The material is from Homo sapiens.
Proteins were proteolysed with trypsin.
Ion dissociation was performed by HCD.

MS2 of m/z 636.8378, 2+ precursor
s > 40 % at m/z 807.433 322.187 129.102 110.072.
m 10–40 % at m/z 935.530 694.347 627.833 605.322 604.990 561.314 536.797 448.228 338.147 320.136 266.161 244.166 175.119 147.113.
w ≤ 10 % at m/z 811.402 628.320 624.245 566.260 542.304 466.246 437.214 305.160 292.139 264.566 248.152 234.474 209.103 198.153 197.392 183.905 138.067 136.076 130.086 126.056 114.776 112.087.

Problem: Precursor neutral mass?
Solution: Applying (m/z − 1.00728) × 2 yields 1271.661 Da.

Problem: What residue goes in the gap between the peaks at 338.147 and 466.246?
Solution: Peak-to-peak difference 128.099; matches lysine (K), residue mass 128.095.

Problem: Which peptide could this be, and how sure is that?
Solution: EAHKLKEDFR (confident)

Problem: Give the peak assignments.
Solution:
ion	m/z
y1	175.119
y2	322.187
y3	437.214
y4	566.260
y5	694.347
y6	807.433
y7	935.530
y8 2+	536.797
b3	338.147
b4	466.246
y2-NH3	305.160
b3-H2O	320.136
b4-H2O	448.228
b5-H2O	561.314
precursor-H2O 2+	627.833
precursor-NH3 2+	628.320
int(AH)	209.103
int(HK)	266.161
immonium H	110.072
immonium R-NH3	112.087

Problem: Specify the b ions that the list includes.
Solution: b3 and b4.